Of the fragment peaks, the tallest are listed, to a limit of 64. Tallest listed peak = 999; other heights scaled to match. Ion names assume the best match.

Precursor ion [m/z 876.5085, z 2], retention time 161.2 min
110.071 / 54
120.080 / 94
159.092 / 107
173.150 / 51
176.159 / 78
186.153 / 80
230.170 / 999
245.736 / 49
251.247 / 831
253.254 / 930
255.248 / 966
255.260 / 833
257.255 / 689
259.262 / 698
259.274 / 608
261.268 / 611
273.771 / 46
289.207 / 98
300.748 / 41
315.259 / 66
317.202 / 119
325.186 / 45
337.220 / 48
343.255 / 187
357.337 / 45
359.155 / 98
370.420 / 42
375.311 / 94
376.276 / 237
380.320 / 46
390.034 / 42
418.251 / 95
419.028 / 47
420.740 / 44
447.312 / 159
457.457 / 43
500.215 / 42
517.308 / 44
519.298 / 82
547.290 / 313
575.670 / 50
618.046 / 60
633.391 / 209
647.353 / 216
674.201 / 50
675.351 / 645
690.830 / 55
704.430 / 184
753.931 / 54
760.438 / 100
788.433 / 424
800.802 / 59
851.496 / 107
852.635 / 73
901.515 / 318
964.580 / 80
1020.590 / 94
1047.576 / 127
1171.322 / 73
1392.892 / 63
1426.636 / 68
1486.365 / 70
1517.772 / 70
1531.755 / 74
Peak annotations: 120.080 [imm F] | 159.092 [imm W] | 230.170 [intact tag] | 289.207 [a(1)] | 317.202 [b(1)] | 359.155 [internal-TEQ] | 376.276 [y(1)] | 418.251 [b(2)] | 447.312 [y(2)] | 519.298 [a(3)] | 547.290 [b(3)] | 633.391 [y(3)] | 647.353 [a(4)] | 675.351 [b(4)] | 704.430 [y(4)] | 760.438 [a(5)] | 788.433 [b(5)] | 851.496 [y(5)] | 901.515 [b(6)] | 964.580 [y(6)]
Peptide call: (+229.16)-STEQILFAWAK(+229.16)
Estimated confidence: very strong
Modified residues: a TMT 6/10/11-plex tag on the N-terminus and a TMT 6/10/11-plex tag on K11
Elemental formula: C77[13C]8H132N16[15N]2O21
Precursor error: +0.1 ppm
Share of listed intensity explained: 36%
Source protein: Peptidylamidoglycolate lyase (MGAL_10B033503, A0A8B6BHP4)

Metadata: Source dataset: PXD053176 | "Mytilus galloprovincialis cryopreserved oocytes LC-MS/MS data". Species sampled: Mytilus galloprovincialis. Conditions of this sample: material: oocytes; multiplexed conditions: seawater control, DMSO 1.5 M, ethylene glycol 1.5 M, each cryoprotectant with flash freezing or monitored slow freezing; fraction: 7. Proteolysis: trypsin. Mass spectrometer: LTQ Orbitrap Elite.